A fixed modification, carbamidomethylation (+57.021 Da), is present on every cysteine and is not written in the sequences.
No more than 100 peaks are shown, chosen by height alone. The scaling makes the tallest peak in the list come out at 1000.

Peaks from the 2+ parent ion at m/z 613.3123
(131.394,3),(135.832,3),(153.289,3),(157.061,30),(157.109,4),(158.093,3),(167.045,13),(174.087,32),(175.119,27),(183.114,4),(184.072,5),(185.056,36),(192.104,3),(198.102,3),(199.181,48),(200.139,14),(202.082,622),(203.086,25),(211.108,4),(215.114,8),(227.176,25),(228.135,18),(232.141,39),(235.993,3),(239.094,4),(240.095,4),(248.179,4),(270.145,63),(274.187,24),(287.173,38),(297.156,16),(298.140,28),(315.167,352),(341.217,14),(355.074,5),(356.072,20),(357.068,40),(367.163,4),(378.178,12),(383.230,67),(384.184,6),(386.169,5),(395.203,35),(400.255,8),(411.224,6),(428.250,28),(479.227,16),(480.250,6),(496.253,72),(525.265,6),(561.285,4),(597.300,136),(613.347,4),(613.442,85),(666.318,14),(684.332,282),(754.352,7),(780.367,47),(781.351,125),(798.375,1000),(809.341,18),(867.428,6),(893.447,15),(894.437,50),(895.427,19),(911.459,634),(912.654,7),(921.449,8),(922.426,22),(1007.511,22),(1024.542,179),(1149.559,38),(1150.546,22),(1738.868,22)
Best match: SNLLNSTTYGR
ID confidence: 0.99
Modifications: none
Elemental formula: C51H84N16O19
Error: +0.1 ppm
Matched intensity: 87%
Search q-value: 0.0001
Protein's organism: Trichoplusia ni
Measured neutral mass: 1224.610 Da
Residues whose order the peaks leave open: S1-N2
Peaks accounted for: 157.11 is y1-H2O, 158.09 is y1-NH3, 174.09 is a2, 175.12 is y1, 184.07 is b2-H2O, 185.06 is b2-NH3, 199.18 is int LL-CO, 200.14 is int NL-CO, 202.08 is b2, 203.09 is b2 iso1, 215.11 is y2-NH3, 227.18 is int LL, 228.14 is int NL, 232.14 is y2, 287.17 is a3, 297.16 is b3-H2O, 298.14 is b3-NH3, 315.17 is b3, 341.22 is int NLL, 378.18 is y3-NH3, 395.20 is y3, 400.26 is a4, 411.22 is b4-NH3, 428.25 is b4, 479.23 is y4-NH3, 496.25 is y4, 525.27 is b5-NH3, 561.29 is y10-NH3++, 597.30 is y5, 666.32 is y6-H2O, 684.33 is y6, 780.37 is y7-H2O, 781.35 is y7-NH3, 798.38 is y7, 893.45 is y8-H2O, 894.44 is y8-NH3, 911.46 is y8, 1007.51 is y9-NH3, 1024.54 is y9

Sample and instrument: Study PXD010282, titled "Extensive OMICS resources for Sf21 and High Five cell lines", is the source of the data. Organisms in this study: Spodoptera frugiperda and Trichoplusia ni. The sample: strain: High Five; material: cells; extract: tryptic peptides, high pH reversed-phase prefractionated; method: MaxQuant Andromeda peak list, HCD FTMS. Cleavage enzyme: trypsin. Multiply charged fragments may be listed at their singly charged m/z, since the data were charge-deconvoluted.